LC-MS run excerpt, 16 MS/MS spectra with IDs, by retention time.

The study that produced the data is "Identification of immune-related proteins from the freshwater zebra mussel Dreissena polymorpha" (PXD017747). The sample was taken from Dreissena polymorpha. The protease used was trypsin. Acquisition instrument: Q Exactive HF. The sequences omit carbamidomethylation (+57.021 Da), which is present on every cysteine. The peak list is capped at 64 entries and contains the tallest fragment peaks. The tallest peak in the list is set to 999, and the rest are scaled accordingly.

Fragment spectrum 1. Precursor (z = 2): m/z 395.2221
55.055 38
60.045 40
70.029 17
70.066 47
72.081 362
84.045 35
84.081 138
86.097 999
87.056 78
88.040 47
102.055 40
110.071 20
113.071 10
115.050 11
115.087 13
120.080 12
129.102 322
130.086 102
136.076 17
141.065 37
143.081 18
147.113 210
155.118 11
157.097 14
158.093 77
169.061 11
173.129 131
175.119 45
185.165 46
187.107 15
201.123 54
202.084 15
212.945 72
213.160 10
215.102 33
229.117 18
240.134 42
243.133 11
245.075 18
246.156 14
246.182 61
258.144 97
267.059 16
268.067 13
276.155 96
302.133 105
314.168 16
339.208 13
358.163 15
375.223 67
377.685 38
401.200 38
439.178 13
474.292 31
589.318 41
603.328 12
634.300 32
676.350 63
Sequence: LSDVEVK
Confidence: very strong
PTMs: none | Chemical formula: C34H60N8O13 | Measured neutral mass: 788.430 Da | Residues the ladder does not order: none
Ion assignments: 60.045: S immonium, 72.081: V immonium, 84.045: E-H2O immonium, 84.081: K-NH3 immonium, 86.097: L/I immonium, 88.040: D immonium, 102.055: E immonium, 129.102: y1-H2O, 130.086: y1-NH3, 147.113: y1, 173.129: a2, 187.107: internal DV-CO, 201.123: b2, 215.102: internal DV, 229.117: internal VE, 246.182: y2, 302.133: internal SDV, 375.223: y3, 474.292: y4, 589.318: y5, 676.350: y6

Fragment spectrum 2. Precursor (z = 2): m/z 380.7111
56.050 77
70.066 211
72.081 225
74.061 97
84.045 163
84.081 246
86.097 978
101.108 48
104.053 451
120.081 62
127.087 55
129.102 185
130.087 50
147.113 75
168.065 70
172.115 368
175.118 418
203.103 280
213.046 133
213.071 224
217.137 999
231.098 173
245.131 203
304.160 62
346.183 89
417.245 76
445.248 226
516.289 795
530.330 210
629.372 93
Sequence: MLAVGNR
Confidence: very strong
PTMs: none | Chemical formula: C31H57N11O9S | From protein: Echinoderm microtubule-associated protein-like 2 (DPMN_101980, A0A9D4LKE9) | Measured neutral mass: 759.408 Da | Residues the ladder does not order: G5-N6
Ion assignments: 72.081: V immonium, 86.097: L/I immonium, 104.053: M immonium, 175.118: y1, 217.137: a2, 245.131: b2, 346.183: y3, 445.248: y4, 516.289: y5, 629.372: y6

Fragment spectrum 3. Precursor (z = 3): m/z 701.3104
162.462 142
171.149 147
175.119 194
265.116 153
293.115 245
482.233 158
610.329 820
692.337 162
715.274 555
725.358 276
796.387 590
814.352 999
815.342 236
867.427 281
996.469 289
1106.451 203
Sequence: HYNNGEVYEEAADGSYRK
Confidence: strong
PTMs: none | Chemical formula: C90H128N26O33 | From protein: Uncharacterized protein (DPMN_031324, A0A9D4RH80) | Measured neutral mass: 2100.909 Da | Residues the ladder does not order: H1-N4, G5-E6, Y8-E9, G14-K18
Ion assignments: 265.116: b4++, 293.115: internal YE, 610.329: y5, 715.274: b6, 725.358: y6, 796.387: y7, 814.352: b7, 867.427: y8, 996.469: y9, 1106.451: b9

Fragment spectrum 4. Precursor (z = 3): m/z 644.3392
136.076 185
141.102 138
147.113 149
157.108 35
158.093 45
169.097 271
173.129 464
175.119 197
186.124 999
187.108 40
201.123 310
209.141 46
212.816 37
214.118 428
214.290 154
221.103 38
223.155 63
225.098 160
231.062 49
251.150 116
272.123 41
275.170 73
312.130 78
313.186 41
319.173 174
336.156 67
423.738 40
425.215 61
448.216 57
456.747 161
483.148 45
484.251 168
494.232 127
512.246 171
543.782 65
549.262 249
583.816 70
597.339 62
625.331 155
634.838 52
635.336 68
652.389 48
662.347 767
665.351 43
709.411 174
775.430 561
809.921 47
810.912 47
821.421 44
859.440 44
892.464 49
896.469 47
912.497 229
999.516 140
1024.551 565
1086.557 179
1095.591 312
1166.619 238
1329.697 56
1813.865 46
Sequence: NVVTSTYAAPNRPVGEAGK
Confidence: strong
PTMs: none | Chemical formula: C83H135N25O28 | From protein: IF rod domain-containing protein (DPMN_148572, A0A9D4FB47) | Measured neutral mass: 1929.996 Da | Residues the ladder does not order: N1-V2, T4-T6, P10-E16, A17-G18
Ion assignments: 136.076: Y immonium, 147.113: y1, 186.124: a2, 187.108: y2-NH3, 214.118: b2, 275.170: y3, 313.186: b3, 336.156: internal TYA, 583.816: y12++, 665.351: y13++, 809.921: y16++, 859.440: y17++, 1024.551: y10, 1095.591: y11, 1166.619: y12, 1329.697: y13

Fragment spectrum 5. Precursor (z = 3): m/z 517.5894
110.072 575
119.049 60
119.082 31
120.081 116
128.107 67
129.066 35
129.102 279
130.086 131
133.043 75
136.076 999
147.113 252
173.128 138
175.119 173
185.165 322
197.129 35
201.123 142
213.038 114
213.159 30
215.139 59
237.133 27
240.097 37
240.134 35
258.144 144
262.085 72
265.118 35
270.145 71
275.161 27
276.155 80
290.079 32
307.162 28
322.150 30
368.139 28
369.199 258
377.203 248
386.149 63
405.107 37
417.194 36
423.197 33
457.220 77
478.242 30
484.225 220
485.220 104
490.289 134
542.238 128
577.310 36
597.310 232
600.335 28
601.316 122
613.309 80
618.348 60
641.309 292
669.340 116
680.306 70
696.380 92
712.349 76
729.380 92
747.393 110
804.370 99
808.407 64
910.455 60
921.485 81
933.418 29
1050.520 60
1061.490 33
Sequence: M(ox)THVGVYEQITEK
Confidence: very strong
PTMs: oxidation on M1 | Chemical formula: C67H107N17O23S | Measured neutral mass: 1549.746 Da | Residues the ladder does not order: M1-H3
Ion assignments: 110.072: H immonium, 129.102: y1-H2O, 130.086: y1-NH3, 136.076: Y immonium, 147.113: y1, 197.129: internal IT-H2O, 215.139: internal IT, 237.133: y4-NH3++, 258.144: y2-H2O, 276.155: y2, 322.150: b3-CH4SO, 368.139: b3-H2O, 377.203: y3, 386.149: b3, 478.242: b5-CH4SO, 485.220: b4, 490.289: y4, 542.238: b5, 577.310: b6-CH4SO, 600.335: y5-H2O, 601.316: y5-NH3, 618.348: y5, 641.309: b6, 729.380: y6-H2O, 747.393: y6, 804.370: b7, 910.455: y7, 933.418: b8, 1061.490: b9

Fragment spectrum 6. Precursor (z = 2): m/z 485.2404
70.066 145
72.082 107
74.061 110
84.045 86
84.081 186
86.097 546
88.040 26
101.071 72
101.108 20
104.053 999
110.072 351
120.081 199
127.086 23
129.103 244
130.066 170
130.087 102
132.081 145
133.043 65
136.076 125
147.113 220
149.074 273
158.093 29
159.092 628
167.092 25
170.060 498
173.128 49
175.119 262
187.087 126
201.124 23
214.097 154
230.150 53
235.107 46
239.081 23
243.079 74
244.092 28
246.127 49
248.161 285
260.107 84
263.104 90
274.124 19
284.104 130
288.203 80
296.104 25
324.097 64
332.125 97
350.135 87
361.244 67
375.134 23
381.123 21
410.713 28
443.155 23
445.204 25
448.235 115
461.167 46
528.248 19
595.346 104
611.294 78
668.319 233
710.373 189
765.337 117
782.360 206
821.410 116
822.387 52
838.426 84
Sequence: MQDFSITK
Confidence: very strong
PTMs: none | Chemical formula: C42H68N10O14S | From protein: Vitellinogen open beta-sheet domain-containing protein (DPMN_105046, A0A9D4HE49) | Measured neutral mass: 968.466 Da | Residues the ladder does not order: F4-S5
Ion assignments: 74.061: T immonium, 84.045: Q-NH3 immonium, 84.081: K-NH3 immonium, 86.097: L/I immonium, 88.040: D immonium, 101.071: Q immonium, 101.108: K immonium, 104.053: M immonium, 120.081: F immonium, 129.103: y1-H2O, 130.087: y1-NH3, 147.113: y1, 230.150: y2-H2O, 243.079: b2-NH3, 248.161: y2, 260.107: b2, 332.125: internal DFS-H2O, 350.135: internal DFS, 361.244: y3, 375.134: b3, 410.713: y7-H2O++, 595.346: y5, 710.373: y6, 821.410: y7-NH3, 838.426: y7

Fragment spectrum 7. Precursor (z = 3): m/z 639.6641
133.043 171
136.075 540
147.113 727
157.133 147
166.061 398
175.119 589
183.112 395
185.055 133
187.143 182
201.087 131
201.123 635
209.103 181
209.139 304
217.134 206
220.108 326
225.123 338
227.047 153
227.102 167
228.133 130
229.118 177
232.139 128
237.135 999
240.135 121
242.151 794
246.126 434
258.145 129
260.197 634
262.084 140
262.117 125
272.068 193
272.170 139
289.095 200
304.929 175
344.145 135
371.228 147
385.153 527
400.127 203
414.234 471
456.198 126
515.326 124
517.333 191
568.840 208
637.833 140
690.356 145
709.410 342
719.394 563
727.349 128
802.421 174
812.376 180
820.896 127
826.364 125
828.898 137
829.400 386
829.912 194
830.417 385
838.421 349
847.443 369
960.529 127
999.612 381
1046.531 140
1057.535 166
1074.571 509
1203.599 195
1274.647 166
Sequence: LQQCLAENLQSDKELK
Confidence: very strong
PTMs: only the fixed ones | Chemical formula: C80H137N23O29S | From protein: Uncharacterized protein (DPMN_161497, A0A9D4ET55) | Measured neutral mass: 1915.970 Da | Residues the ladder does not order: L1-Q2, Q3-L5, S11-D12, K13-E14
Ion assignments: 133.043: C(cam) immonium, 147.113: y1, 225.123: b2-NH3, 242.151: b2, 260.197: y2, 371.228: y3-H2O, 517.333: y4, 637.833: y11++, 719.394: y6, 820.896: b14-NH3++, 826.364: b7-NH3, 829.400: b14++, 829.912: y14-NH3++, 830.417: y7-NH3, 838.421: y14++, 847.443: y7, 960.529: y8, 1057.535: y9-NH3, 1074.571: y9, 1203.599: y10, 1274.647: y11

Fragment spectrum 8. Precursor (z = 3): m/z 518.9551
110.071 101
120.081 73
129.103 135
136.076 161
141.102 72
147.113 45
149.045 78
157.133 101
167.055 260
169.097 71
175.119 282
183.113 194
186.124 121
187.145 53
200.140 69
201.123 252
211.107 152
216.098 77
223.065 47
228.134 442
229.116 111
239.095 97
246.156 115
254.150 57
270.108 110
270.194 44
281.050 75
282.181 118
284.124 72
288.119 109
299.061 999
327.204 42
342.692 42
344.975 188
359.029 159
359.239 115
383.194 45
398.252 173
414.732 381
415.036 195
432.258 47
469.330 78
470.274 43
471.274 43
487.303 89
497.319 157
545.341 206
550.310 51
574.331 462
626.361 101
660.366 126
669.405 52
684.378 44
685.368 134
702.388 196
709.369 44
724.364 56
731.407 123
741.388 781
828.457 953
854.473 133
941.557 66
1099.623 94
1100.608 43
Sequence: LNVEGTLPADLKER
Confidence: very strong
PTMs: none | Chemical formula: C67H115N19O23 | Measured neutral mass: 1553.843 Da | Residues the ladder does not order: L1-N2, G5-T6, K12-E13
Ion assignments: 175.119: y1, 200.140: a2, 211.107: b2-NH3, 228.134: b2, 270.108: internal EGT-H2O, 282.181: internal LPA, 284.124: internal PAD, 288.119: internal EGT, 327.204: b3, 414.732: y7++, 432.258: y3, 471.274: y8++, 545.341: y4, 550.310: y10++, 660.366: y5, 731.407: y6, 828.457: y7, 1099.623: y10

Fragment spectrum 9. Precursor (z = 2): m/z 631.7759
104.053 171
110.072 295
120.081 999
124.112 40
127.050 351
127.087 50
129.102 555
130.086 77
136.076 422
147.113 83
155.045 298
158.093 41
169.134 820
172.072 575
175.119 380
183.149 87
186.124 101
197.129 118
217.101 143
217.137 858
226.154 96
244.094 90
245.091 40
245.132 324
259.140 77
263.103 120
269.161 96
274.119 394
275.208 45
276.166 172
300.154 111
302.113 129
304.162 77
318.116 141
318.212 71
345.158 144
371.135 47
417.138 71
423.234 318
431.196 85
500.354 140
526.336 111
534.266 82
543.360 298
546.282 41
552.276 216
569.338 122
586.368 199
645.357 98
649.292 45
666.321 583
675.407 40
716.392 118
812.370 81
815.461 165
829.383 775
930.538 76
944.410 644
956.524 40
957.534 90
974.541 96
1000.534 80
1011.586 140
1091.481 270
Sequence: GNFDYNEFTR
Confidence: very strong
PTMs: none | Chemical formula: C56H75N15O19 | From protein: EF-hand domain-containing protein (DPMN_084397, A0A9D3YE82) | Measured neutral mass: 1261.537 Da | Residues the ladder does not order: G1-N2
Ion assignments: 120.081: F immonium, 136.076: Y immonium, 155.045: b2-NH3, 158.093: y1-NH3, 172.072: b2, 175.119: y1, 244.094: internal NE, 259.140: y2-NH3, 263.103: internal FD, 276.166: y2, 302.113: b3-NH3, 417.138: b4-NH3, 423.234: y3, 534.266: y4-H2O, 552.276: y4, 649.292: y5-NH3, 666.321: y5, 829.383: y6, 944.410: y7, 1091.481: y8

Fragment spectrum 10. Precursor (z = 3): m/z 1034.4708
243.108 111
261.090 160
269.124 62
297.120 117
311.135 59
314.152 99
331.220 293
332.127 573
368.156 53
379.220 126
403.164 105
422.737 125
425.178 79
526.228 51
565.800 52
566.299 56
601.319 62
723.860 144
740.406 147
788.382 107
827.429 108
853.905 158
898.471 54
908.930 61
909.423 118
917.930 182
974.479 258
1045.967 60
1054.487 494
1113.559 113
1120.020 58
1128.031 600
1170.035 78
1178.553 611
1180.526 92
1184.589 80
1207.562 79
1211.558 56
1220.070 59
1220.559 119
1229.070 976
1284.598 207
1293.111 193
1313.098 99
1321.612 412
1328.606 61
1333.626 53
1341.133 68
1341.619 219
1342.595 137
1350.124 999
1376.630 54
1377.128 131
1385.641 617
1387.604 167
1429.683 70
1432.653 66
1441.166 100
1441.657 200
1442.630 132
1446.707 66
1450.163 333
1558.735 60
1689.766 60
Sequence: AMEAGGQTTFCLQMENMASQASPSIERR
Confidence: very strong
PTMs: only the fixed ones | Chemical formula: C125H205N39O45S4 | From protein: Uncharacterized protein (DPMN_108185, A0A9D4K8L4) | Measured neutral mass: 3100.391 Da | Residues the ladder does not order: A1-M2, N16-M17, S19-A21, P23-E26
Ion assignments: 243.108: internal GGQ, 261.090: internal ME, 331.220: y2, 332.127: b3, 379.220: y6++, 403.164: b4, 422.737: y7++, 565.800: y10++, 566.299: y10++ 13C, 601.319: y11++, 723.860: y13++, 740.406: y6-NH3, 788.382: y14++, 827.429: y7-NH3, 853.905: y15++, 898.471: y8-NH3, 908.930: y16-H2O++, 909.423: y16-NH3++, 917.930: y16++, 974.479: y17++, 1045.967: y18-NH3++, 1054.487: y18++, 1113.559: y10-NH3, 1128.031: y19++, 1170.035: y20-NH3++, 1178.553: y20++, 1220.070: y21-H2O++, 1220.559: y21-NH3++, 1229.070: y21++, 1284.598: y22-NH3++, 1293.111: y22++, 1313.098: y23-NH3++, 1321.612: y23++, 1341.619: y24-NH3++, 1350.124: y24++, 1376.630: y25-H2O++, 1377.128: y25-NH3++, 1385.641: y25++, 1429.683: y13-NH3, 1441.166: y26-H2O++, 1441.657: y26-NH3++, 1446.707: y13, 1450.163: y26++, 1558.735: y14-NH3, 1689.766: y15-NH3

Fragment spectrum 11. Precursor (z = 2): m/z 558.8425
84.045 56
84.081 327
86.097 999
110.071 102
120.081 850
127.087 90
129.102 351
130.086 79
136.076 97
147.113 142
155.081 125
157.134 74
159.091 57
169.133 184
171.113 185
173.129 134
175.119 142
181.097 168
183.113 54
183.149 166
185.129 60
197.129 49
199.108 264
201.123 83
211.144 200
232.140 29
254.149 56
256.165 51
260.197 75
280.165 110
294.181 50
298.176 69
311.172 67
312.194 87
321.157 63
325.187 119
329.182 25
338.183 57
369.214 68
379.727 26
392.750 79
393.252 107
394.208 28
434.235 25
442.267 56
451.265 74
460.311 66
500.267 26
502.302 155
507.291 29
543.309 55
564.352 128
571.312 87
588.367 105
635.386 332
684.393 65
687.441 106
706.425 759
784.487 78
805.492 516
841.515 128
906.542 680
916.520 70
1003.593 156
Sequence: LPTVAAIIYR
Confidence: very strong
PTMs: none | Chemical formula: C53H89N13O13 | Measured neutral mass: 1115.670 Da | Residues the ladder does not order: none
Ion assignments: 86.097: L/I immonium, 136.076: Y immonium, 171.113: internal VA, 173.129: internal TV-CO, 175.119: y1, 181.097: internal PT-H2O, 183.113: internal TV-H2O, 183.149: a2, 199.108: internal PT, 201.123: internal TV, 211.144: b2, 256.165: internal AAI, 280.165: internal PTV-H2O, 294.181: b3-H2O, 298.176: internal PTV, 312.194: b3, 321.157: y2-NH3, 338.183: y2, 369.214: internal PTVA, 393.252: b4-H2O, 434.235: y3-NH3, 451.265: y3, 502.302: y9++, 564.352: y4, 635.386: y5, 706.425: y6, 805.492: y7, 906.542: y8, 1003.593: y9
Probably co-isolated: IAKEEIFGPVQSILK [z=3] - 147.113: y1, 185.129: b2, 260.197: y2, 442.267: b4, 460.311: y4, 571.312: b5, 588.367: y5, 684.393: b6, 687.441: y6, 784.487: y7, 841.515: y8

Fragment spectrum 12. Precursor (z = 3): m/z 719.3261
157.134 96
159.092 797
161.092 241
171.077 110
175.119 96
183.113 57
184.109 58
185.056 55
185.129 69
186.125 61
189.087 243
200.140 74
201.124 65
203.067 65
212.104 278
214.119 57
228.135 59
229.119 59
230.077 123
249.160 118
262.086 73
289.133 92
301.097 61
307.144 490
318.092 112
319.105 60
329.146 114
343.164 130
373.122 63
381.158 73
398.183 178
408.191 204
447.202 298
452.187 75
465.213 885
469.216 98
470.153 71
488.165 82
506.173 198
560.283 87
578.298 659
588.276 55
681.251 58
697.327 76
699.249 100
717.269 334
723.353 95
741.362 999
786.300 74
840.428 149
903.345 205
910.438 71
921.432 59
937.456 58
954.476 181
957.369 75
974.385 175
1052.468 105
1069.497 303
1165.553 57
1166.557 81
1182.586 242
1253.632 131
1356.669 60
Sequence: TSSDDPNWALDNVYIGTCK
Confidence: very strong
PTMs: only the fixed ones | Chemical formula: C92H138N24O34S | From protein: Reelin (DPMN_004902, A0A9D4RW06) | Measured neutral mass: 2154.956 Da | Residues the ladder does not order: T1-S2, S3-D5, P6-N7, C18-K19
Ion assignments: 157.134: internal AL-CO, 159.092: W immonium, 161.092: a2, 171.077: b2-H2O, 184.109: internal PN-CO, 185.056: internal SD-H2O, 185.129: internal AL, 186.125: internal NV-CO, 189.087: b2, 201.124: internal LD-CO, 203.067: internal SD, 212.104: internal PN, 214.119: internal NV, 229.119: internal LD, 230.077: internal DN, 262.086: internal TC, 289.133: y2-H2O, 301.097: internal GTC-H2O, 307.144: y2, 318.092: internal SDD, 319.105: internal GTC, 329.146: internal DNV, 343.164: internal LDN, 398.183: internal PNW, 408.191: y3, 447.202: y4-H2O, 465.213: y4, 469.216: internal PNWA, 488.165: b5-H2O, 506.173: b5, 560.283: y5-H2O, 578.298: y5, 697.327: internal PNWALD, 717.269: b7, 723.353: y6-H2O, 741.362: y6, 840.428: y7, 903.345: b8, 954.476: y8, 974.385: b9, 1052.468: y9-NH3, 1069.497: y9, 1165.553: y10-NH3, 1166.557: y10-NH3 13C, 1182.586: y10, 1253.632: y11

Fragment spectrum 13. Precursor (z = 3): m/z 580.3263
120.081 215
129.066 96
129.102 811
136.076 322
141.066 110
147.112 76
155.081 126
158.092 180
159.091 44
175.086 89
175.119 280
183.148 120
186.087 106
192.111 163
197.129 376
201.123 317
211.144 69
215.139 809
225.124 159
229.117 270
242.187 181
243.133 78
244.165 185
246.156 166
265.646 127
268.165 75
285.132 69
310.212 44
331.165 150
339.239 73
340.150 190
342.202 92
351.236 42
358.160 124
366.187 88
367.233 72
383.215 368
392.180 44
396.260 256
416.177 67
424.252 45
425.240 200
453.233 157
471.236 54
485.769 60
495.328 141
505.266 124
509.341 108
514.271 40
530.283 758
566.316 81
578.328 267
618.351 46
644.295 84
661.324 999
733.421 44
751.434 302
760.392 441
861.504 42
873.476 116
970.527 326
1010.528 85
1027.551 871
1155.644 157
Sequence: ELDILKGPLVMFHAR
Confidence: very strong
PTMs: none | Chemical formula: C80H131N21O20S | From protein: C1q domain-containing protein (DPMN_192709, A0A9D4BFD0) | Measured neutral mass: 1737.957 Da | Residues the ladder does not order: E1-L2
Ion assignments: 120.081: F immonium, 155.081: internal GP, 158.092: y1-NH3, 175.119: y1, 183.148: internal PL-CO, 192.111: y3++, 201.123: internal LD-CO, 211.144: internal PL, 215.139: a2, 225.124: b2-H2O, 229.117: internal LD, 242.187: internal LK, 243.133: b2, 246.156: y2, 265.646: y4++, 268.165: internal GPL, 285.132: internal FH, 310.212: internal PLV, 331.165: y5++, 340.150: b3-H2O, 342.202: internal LDI, 358.160: b3, 366.187: y3-NH3, 367.233: internal GPLV, 383.215: y3, 396.260: internal LKGP, 416.177: internal MFH, 425.240: b8-NH3++, 453.233: b4-H2O, 485.769: y8++, 530.283: y4, 566.316: b5-H2O, 578.328: y10++, 644.295: y5-NH3, 661.324: y5, 751.434: b7-H2O, 760.392: y6, 873.476: y7, 970.527: y8, 1010.528: y9-NH3, 1027.551: y9, 1155.644: y10

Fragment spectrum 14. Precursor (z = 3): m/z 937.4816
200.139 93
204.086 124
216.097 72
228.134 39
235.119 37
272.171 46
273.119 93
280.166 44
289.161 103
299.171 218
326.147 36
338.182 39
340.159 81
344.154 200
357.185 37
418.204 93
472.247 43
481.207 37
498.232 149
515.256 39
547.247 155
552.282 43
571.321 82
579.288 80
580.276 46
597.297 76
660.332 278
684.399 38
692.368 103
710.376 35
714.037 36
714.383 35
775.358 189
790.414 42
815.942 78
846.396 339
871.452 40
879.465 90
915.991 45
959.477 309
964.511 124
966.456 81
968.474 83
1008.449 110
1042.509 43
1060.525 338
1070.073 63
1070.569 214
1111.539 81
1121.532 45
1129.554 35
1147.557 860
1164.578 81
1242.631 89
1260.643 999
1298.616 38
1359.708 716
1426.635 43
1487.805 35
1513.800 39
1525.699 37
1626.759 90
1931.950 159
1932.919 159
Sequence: LANIAPLSVPHATVEEAEFEGYSIPR
Confidence: strong
PTMs: none | Chemical formula: C127H196N32O40 | Measured neutral mass: 2809.423 Da | Residues the ladder does not order: L1-N3, I4-A5, P6-V9, P10-A12, E15-E18, F19-E20, G21-I24, P25-R26
Ion assignments: 228.134: y4-NH3++, 272.171: y2, 299.171: b3, 338.182: y6-NH3++, 684.399: b14-NH3++, 692.368: y6, 966.456: y17++, 968.474: y8, 1164.578: y21++, 1426.635: y12, 1525.699: y13, 1626.759: y14

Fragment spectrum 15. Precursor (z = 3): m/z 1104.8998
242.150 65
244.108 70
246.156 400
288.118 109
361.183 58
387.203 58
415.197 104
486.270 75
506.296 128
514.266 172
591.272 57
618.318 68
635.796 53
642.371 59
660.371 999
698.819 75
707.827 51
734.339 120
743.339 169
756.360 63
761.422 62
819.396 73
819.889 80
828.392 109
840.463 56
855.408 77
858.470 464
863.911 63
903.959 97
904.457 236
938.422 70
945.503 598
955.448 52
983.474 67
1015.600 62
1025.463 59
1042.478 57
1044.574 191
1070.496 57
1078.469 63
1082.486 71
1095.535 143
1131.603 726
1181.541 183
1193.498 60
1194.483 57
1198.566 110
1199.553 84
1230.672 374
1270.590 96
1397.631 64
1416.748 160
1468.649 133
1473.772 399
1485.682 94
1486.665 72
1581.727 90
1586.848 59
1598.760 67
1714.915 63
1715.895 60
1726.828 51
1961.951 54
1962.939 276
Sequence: QSPMFNHLSGVSEAIGALGWVSVSPTPGPYVK
Confidence: very strong
PTMs: none | Chemical formula: C151H230N38O44S | From protein: CAP N-terminal domain-containing protein (DPMN_070863, A0A9D3Z251) | Measured neutral mass: 3311.678 Da | Residues the ladder does not order: Q1-L8, G10-V11, S12-E13, P27-G28, P29-K32
Ion assignments: 242.150: internal AIG, 244.108: internal GW, 288.118: internal SEA, 415.197: internal PGPY, 506.296: y4, 514.266: internal PGPYV, 591.272: b11-NH3++, 660.371: y6, 698.819: b13-H2O++, 707.827: b13++, 734.339: b14-H2O++, 743.339: b14++, 761.422: y7, 819.396: b16-H2O++, 819.889: b16-NH3++, 828.392: b16++, 840.463: y8-H2O, 855.408: b17-NH3++, 858.470: y8, 863.911: b17++, 938.422: b8-NH3, 945.503: y9, 955.448: b8, 1042.478: b9, 1044.574: y10, 1131.603: y11, 1181.541: b11-NH3, 1198.566: b11, 1230.672: y12, 1416.748: y13, 1468.649: b14-NH3, 1473.772: y14, 1485.682: b14, 1581.727: b15-NH3, 1586.848: y15, 1598.760: b15, 1714.915: y17, 1726.828: b17

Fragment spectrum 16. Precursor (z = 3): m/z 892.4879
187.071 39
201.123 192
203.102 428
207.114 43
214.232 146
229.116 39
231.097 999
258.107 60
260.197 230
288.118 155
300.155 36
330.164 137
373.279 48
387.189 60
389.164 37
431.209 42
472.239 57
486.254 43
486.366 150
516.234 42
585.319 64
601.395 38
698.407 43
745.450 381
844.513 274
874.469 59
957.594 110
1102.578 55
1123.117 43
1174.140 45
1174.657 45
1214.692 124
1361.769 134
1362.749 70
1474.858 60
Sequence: TEVTGEIDLDKLFEQLVGSDLILK
Confidence: very strong
PTMs: none | Chemical formula: C120H199N27O41 | From protein: Platelet-derived growth factor (PDGF) family profile domain-containing protein (DPMN_116218, A0A9D4QTC7) | Measured neutral mass: 2674.442 Da | Residues the ladder does not order: T1-E2, G5-K11, E14-Q15, G18-S19, L23-K24
Ion assignments: 187.071: internal GE, 201.123: internal VT, 203.102: a2, 229.116: internal EV, 231.097: b2, 258.107: internal EQ, 260.197: y2, 288.118: internal TGE, 300.155: internal GEI, 330.164: b3, 373.279: y3, 387.189: internal EVTG, 431.209: b4, 472.239: internal DLDK, 486.366: y4, 601.395: y5, 745.450: y7, 844.513: y8, 957.594: y9, 1123.117: y20++, 1214.692: y11, 1361.769: y12, 1474.858: y13